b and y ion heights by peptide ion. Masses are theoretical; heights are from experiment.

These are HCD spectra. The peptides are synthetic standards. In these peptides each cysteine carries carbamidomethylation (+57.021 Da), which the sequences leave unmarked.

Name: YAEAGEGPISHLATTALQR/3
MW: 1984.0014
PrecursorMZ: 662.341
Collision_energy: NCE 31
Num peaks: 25
175.119 11 y1
235.108 89 b2
303.178 4 y2
364.150 32 b3
416.262 6 y3
435.187 8 b4
487.299 7 y4
505.791 7 y9^2
549.307 14 y10^2
588.346 12 y5
654.375 25 y12^2
682.886 75 y13^2
689.394 25 y6
747.407 15 y14^2
760.431 54 y7
775.918 90 y15^2
811.436 100 y16^2
873.515 37 y8
875.958 65 y17^2
911.476 31 y18^2
1010.574 24 y9
1097.606 28 y10
1210.690 4 y11
1307.743 3 y12
1364.765 3 y13

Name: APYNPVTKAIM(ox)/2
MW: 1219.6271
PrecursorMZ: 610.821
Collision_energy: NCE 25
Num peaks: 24
166.053 28 y1
169.097 17 b2
279.137 9 y2
332.160 15 b3
350.174 3 y3
388.223 11 y7^2
445.244 5 y8^2
446.203 46 b4
471.756 7 b9^2
478.269 7 y4
526.776 7 y9^2
528.298 6 b10^2
543.256 1 b5
575.302 45 y10^2
579.317 18 y5
642.325 3 b6
678.385 7 y6
743.372 2 b7
775.438 100 y7
871.467 5 b8
889.481 28 y8
942.504 13 b9
1052.544 20 y9
1055.588 21 b10

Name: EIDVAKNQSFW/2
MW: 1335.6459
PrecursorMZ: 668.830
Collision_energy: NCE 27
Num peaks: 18
205.097 100 y1
243.134 22 b2
352.166 56 y2
358.161 27 b3
457.229 12 b4
493.251 4 b9^2
528.266 9 b5
566.785 3 b10^2
567.256 3 y4
681.299 5 y5
770.404 5 b7
809.394 34 y6
880.431 86 y7
898.463 10 b8
979.500 25 y8
985.495 26 b9
1094.526 75 y9
1132.563 27 b10